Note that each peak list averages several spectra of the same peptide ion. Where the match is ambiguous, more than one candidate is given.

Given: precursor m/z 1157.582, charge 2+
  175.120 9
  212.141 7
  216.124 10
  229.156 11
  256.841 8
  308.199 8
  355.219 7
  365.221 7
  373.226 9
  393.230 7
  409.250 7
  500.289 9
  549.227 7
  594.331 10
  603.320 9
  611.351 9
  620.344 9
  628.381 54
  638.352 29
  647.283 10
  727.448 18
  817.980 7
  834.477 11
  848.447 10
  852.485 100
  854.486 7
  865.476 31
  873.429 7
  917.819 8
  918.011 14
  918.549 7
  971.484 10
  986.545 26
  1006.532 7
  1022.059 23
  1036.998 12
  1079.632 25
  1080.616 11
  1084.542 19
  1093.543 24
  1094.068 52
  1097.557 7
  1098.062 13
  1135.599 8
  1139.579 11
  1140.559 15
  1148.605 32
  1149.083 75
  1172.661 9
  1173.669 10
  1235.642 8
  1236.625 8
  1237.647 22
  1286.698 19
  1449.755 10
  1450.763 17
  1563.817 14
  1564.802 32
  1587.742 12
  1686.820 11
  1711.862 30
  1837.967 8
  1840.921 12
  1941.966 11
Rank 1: KLMTEFN(deam)YNSVMQVPRVEK, probability 0.90; KLMTEFNYN(deam)SVMQVPRVEK, probability 0.05
Too few site-determining ions to place the modification firmly.
Modifications: deamidation on N7
Matched peaks (top candidate):
- 355.219: b3-H2O
- 373.226: b3
- 603.320: b5
- 611.351: y5-NH3
- 628.381: y5
- 727.448: y6
- 971.484: y16(2+)
- 986.545: y8
- 1036.998: y17(2+)
- 1084.542: b18(2+)
- 1093.543: y18(2+)
- 1148.605: prec-H2O(2+)
- 1149.083: prec-NH3(2+)
- 1172.661: y10
- 1173.669: y10 M+1
- 1286.698: y11
- 1449.755: y12
- 1564.802: y13
- 1587.742: b13
- 1686.820: b14
- 1711.862: y14
- 1840.921: y15
- 1941.966: y16

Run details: The sample analysed here came from Escherichia coli. Ion dissociation was performed by HCD.